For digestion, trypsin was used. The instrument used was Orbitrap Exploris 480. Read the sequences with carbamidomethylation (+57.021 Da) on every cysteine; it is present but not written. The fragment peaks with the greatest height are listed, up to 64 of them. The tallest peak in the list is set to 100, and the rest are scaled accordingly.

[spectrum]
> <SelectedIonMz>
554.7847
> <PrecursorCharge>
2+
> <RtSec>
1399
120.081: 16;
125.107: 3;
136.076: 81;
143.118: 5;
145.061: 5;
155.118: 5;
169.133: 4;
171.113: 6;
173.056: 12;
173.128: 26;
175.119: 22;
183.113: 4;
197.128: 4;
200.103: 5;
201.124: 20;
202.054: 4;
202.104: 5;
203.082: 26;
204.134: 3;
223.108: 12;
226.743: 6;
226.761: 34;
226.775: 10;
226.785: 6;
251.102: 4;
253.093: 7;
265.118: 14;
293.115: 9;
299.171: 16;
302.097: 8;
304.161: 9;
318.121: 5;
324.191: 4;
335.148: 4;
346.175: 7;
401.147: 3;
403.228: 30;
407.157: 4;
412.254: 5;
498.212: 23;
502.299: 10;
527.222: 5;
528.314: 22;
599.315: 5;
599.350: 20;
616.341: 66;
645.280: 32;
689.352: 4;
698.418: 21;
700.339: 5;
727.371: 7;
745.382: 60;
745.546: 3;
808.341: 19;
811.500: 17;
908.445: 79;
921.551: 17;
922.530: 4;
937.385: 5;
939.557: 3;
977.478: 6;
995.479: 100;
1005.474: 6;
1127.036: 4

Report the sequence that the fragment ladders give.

Charge 2+ and m/z 554.7847 put the neutral mass of the precursor at 1107.555 Da.

Take water plus a proton (19.018) as the start and read the y series from the C-terminus:
y1 175.119: +156.101 = R
y2 304.161: +129.042 = E
y3 403.228: +99.067 = V
y4 502.299: +99.071 = V
y5 616.341: +114.042 = N
y6 745.382: +129.041 = E
y7 908.445: +163.063 = Y
y8 995.479: +87.034 = S
From the last y ion to the intact peptide (MH+): 113.08 = L/I

Peptide matched to the spectrum: LSYENVVER, computed mass 1107.556 Da. The mass differences alone cannot distinguish L from I.

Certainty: 0.90
Next best: ISYENVVER, 0.10
Annotation, taking the likeliest candidate: 995.479 is y8; 136.076 is imm. Y; 908.445 is y7; 616.341 is y5; 745.382 is y6; 403.228 is y3; 173.128 is a2; 175.119 is y1; 201.124 is b2; 265.118 is int YE-CO; 223.108 is int SY-CO; 502.299 is y4; 304.161 is y2; 293.115 is int YE; 346.175 is b3-H2O; 727.371 is y6-H2O; 599.315 is y5-NH3; 251.102 is int SY; 407.157 is int YEN; 183.113 is b2-H2O